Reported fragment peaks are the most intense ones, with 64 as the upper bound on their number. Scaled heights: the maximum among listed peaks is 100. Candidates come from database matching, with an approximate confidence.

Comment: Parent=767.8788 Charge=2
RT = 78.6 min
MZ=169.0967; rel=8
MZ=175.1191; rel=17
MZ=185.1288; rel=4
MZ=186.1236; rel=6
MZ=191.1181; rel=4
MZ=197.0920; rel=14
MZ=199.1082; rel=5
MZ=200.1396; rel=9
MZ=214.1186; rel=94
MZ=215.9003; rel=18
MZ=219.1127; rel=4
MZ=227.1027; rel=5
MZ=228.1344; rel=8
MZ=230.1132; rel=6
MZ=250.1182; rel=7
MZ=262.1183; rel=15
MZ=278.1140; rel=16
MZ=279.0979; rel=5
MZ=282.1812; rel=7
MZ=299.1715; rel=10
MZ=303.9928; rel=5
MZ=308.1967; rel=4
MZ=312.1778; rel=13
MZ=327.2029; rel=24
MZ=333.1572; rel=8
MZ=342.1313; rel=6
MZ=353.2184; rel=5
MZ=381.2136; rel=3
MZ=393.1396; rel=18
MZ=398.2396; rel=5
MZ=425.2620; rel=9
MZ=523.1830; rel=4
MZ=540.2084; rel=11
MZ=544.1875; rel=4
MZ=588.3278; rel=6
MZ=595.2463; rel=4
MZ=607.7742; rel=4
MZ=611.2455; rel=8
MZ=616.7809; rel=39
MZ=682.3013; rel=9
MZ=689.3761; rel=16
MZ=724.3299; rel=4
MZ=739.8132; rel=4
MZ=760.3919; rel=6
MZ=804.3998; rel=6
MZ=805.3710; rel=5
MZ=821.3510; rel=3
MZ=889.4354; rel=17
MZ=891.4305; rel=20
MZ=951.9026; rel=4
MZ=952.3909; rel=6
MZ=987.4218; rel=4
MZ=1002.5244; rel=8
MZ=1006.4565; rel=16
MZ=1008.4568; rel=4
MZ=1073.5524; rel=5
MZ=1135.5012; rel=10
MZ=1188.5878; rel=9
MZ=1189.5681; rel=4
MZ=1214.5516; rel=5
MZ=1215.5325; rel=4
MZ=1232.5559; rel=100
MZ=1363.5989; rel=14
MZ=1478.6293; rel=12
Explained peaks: 175.1191 y1, 760.3919 y6, 889.4354 y7, 1002.5244 y8, 1073.5524 y9, 1188.5878 y10, 1214.5516 b12-H2O, 1215.5325 b12-NH3, 1232.5559 b12
Match: AAGFDAIEQDLTQR
Estimated confidence: 99%
Modifications: none | Calculated monoisotopic mass: 1533.7423 Da | Backbone bonds with an ion: 7 of 13

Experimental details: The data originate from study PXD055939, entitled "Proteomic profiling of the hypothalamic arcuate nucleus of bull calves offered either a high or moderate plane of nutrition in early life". In terms of species, the sample is from Bos taurus. Proteolytic enzyme: trypsin. MS2 spectra: HCD, acquired on Q Exactive HF.